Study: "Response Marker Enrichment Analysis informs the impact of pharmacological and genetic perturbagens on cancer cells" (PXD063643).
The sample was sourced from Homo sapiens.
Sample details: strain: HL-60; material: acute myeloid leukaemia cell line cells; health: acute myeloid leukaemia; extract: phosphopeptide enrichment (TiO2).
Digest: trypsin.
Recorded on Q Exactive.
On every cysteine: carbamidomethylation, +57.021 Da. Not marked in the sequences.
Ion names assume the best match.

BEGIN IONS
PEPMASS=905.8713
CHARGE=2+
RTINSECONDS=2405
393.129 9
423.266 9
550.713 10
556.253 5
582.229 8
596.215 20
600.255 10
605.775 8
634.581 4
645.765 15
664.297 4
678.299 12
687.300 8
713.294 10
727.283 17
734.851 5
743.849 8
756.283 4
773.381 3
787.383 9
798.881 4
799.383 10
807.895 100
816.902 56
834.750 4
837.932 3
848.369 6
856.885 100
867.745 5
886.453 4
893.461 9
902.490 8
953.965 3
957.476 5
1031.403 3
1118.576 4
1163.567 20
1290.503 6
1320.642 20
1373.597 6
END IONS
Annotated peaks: 423.266 = y3 | 886.453 = y7 | 957.476 = y8 | 1320.642 = y11 | 773.381 = y13-H3PO4^2 | 393.129 = b3-H3PO4 | 756.283 = b6-H3PO4 | 1031.403 = b9-H3PO4 | 596.215 = b10-H3PO4^2 | 1290.503 = b11-H3PO4 | 645.765 = b11-H3PO4^2 | 727.283 = b12-H3PO4^2 | 856.885 = precursor-H3PO4^2
Likeliest peptide: S[+79.9663]RS[+79.9663]PHEAGFCVYLK (prob. 99%)
PTMs: phosphorylation on S1 and phosphorylation on S3 | Formula: C73H113N21O27P2S | Calculated mass: 1809.7311 Da | Precursor error: -1.7 ppm | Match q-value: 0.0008 | Protein: RNA-binding protein 12 (RBM12, Q9NTZ6) | Residues: 422-435 | Species: Homo sapiens